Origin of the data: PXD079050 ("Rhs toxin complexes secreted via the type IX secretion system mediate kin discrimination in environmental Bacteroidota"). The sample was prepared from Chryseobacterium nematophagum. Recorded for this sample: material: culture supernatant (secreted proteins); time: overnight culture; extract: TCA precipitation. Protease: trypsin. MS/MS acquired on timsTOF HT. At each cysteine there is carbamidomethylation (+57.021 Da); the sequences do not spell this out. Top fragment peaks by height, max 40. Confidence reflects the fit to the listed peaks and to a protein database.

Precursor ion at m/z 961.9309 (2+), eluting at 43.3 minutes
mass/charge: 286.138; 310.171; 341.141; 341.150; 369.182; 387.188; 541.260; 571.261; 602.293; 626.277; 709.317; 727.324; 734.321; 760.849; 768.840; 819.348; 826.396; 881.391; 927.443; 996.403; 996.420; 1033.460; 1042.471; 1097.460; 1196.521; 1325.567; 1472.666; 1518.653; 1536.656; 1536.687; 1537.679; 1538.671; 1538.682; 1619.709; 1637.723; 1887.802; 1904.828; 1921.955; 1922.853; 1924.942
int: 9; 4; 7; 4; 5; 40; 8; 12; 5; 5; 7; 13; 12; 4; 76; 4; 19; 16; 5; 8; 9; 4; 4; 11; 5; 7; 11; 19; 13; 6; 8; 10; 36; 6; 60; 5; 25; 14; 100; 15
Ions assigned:
- y2, 310.171
- y4, 571.261
- y5, 734.321
- y6, 881.391
- y7, 996.420
- y8, 1097.460
- y9, 1196.521
- y10, 1325.567
- y12, 1536.656
- y12++, 768.840
- y13, 1637.723
- y13++, 819.348
- b3, 286.138
- b4, 387.188
- b7, 727.324
- b8, 826.396
- b9, 927.443
- b10, 1042.471
- y8-CH4SO, 1033.460
- y12-CH4SO, 1472.666
- y12-H2O, 1518.653
- y13-H2O, 1619.709
- b4-H2O, 369.182
- b7-H2O, 709.317
- precursor, 1922.853
- int(PNEVT), 541.260
Peptide candidates:
  ADVTPNEVTDFYNM(ox)YK (99%)
Calculated monoisotopic mass: 1921.8404 Da; Mass error: +3.6 ppm; Cleavages seen: 10 of 15; Observed mass: 1921.847 Da